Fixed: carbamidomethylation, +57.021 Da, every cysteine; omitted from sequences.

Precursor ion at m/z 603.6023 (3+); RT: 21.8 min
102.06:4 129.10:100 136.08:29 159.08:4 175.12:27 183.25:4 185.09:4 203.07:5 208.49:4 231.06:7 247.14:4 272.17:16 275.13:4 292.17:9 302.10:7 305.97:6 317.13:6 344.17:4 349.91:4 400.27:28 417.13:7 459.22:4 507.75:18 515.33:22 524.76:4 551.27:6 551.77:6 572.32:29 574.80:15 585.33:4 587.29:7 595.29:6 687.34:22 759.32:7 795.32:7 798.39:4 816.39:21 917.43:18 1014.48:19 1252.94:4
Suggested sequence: YKDDADSPTEDGDKPR
Estimated confidence: 98%
Modifications: none; Formula: C74H113N21O32; Theoretical neutral mass: 1807.7861 Da; Source protein: E3 ubiquitin-protein ligase MGRN1 (MGRN1, O60291); Taxon: Homo sapiens; Measured neutral mass: 1807.785 Da; Order taken from the database: Y1-K2, D3-D6, G12-D13
Fragment matches:
m/z 572.32: y5
m/z 136.08: Y immonium
m/z 400.27: y3
m/z 175.12: y1
m/z 687.34: y6
m/z 816.39: y7
m/z 1014.48: y9
m/z 507.75: y9++
m/z 917.43: y8
m/z 272.17: y2
m/z 292.17: b2
m/z 231.06: int(DD)
m/z 302.10: int(DDA)
m/z 759.32: y14++
m/z 795.32: b7
m/z 417.13: int(DDAD)
m/z 551.77: y10++ M+1
m/z 551.27: y10++
m/z 203.07: int(DS)
m/z 102.06: E immonium
m/z 344.17: y6++
m/z 798.39: y7-H2O
m/z 459.22: y8++
m/z 185.09: int(SP)
m/z 275.13: b2-NH3

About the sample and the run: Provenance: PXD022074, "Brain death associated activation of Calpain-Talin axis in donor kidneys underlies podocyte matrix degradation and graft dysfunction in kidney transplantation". Taxon: Homo sapiens. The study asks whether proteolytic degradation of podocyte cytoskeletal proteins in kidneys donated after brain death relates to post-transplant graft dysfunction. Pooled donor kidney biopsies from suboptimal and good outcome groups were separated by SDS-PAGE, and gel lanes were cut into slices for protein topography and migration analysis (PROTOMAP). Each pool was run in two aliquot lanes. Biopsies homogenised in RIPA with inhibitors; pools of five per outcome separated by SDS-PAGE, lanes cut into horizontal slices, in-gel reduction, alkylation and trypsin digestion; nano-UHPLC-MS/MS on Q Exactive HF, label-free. Sample conditions: run type: fraction series; material: kidney cortex biopsy, pooled; fraction: gel slice 10. Protease used: trypsin. Mass spectrometer: Q Exactive HF.